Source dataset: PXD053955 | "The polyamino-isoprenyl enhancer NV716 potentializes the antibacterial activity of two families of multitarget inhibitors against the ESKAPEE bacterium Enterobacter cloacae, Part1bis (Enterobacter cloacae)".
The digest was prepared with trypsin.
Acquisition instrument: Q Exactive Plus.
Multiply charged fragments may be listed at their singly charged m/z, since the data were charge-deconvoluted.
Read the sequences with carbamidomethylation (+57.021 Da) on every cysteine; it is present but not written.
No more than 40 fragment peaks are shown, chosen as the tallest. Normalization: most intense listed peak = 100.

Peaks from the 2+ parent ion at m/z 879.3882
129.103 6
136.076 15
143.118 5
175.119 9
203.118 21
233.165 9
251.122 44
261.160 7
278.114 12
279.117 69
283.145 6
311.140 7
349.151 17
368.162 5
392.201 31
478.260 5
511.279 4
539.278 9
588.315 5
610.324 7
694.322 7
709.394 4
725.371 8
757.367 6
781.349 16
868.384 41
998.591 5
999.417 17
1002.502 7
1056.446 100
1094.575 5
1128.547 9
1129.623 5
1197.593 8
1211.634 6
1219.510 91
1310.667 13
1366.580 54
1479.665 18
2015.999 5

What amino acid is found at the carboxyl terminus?
R = arginine.

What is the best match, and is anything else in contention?
FMLFYGMSSESAMTR (99%)

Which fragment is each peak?
imm Y 136.076; y_1+ 175.119; int. LF-CO 233.165; a_2+ 251.122; int. LF 261.160; b_2+ 279.117; int. FY-CO 283.145; int. FY 311.140; int. FYG 368.162; b_3+ 392.201; y_6+ 694.322; y_7+ 781.349; y_8+ 868.384; y_9+ 999.417; y_10+ 1056.446; y_11+ 1219.510; y_12+ 1366.580; y_13+ 1479.665

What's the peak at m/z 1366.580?
The identity of the m/z 1366.580 peak is y_12+: the last 12 residues (FYGMSSESAMTR), charge 1+.

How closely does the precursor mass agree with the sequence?
The deviation from the calculated m/z of 879.3884 is -0.2 ppm.